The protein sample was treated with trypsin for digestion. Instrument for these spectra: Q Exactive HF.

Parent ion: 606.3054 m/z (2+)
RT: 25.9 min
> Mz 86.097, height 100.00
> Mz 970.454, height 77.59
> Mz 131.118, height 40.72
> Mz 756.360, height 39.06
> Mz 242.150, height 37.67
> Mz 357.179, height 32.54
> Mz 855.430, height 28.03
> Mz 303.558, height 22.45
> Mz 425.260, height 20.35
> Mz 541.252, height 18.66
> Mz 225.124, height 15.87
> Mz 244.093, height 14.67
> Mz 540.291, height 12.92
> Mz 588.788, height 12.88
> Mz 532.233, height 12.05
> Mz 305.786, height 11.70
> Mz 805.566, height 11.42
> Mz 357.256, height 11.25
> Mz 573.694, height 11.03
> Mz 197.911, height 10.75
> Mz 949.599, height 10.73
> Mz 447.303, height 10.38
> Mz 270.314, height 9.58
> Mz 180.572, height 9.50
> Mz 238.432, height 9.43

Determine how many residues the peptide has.
Residues: 10.

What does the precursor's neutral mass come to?
Taking the proton mass 1.00728 off the m/z and then multiplying by 2 gives 1210.596 Da.

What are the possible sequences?
LQDVTDDHIR (confident, 99%)

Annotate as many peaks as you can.
Imm-L/I = 86.10 | b2-NH3 = 225.12 | b2 = 242.15 | internal QD = 244.09 | b3 = 357.18 | y3 = 425.26 | y4 = 540.29 | y9-NH3++ = 541.25 | y6 = 756.36 | y7 = 855.43 | y8 = 970.45

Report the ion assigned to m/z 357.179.
The peak at m/z 357.179 is the ion b3, which here means the first 3 residues (LQD), charge 1+.